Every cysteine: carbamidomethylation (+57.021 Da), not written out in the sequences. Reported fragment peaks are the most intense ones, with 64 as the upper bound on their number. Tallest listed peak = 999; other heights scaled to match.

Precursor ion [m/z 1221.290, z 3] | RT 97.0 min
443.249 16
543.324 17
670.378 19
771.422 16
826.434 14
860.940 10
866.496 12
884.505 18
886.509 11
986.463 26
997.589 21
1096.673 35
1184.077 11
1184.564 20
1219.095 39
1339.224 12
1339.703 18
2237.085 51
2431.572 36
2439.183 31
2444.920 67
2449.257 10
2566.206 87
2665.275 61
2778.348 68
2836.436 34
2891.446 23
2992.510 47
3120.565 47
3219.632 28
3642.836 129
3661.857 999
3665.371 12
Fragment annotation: y8 = 826.43; y9 = 986.46; y16 2+ = 860.94; y21 = 2237.09; y23 2+ = 1219.10; y24 = 2566.21; y25 = 2665.28; y26 = 2778.35; y27 = 2891.45; y28 = 2992.51; y29 = 3120.57; y30 = 3219.63; b4 = 443.25; b6 = 670.38; b7 = 771.42; b8 = 884.51; b9 = 997.59; b10 = 1096.67; b26 = 2836.44; b8-H2O = 866.50; precursor = 3661.86
Top candidate: IDTIVQTLLVEAEGTQETVSHNALLCPAEGPVEK - probable, 90%
Elemental formula: C158H261N41O56S
Bond coverage: 12 of 33
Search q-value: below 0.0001
Neutral mass: 3660.848 Da
Stretches of unproven order: I1-I4, A12-E13, G14-T18, V19-L25, P27-K34

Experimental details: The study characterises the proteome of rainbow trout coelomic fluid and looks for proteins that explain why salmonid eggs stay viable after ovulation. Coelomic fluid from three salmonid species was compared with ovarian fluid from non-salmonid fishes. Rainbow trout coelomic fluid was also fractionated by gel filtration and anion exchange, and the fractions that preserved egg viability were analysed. Protease for the digest: trypsin. The measurements were made on timsTOF Pro.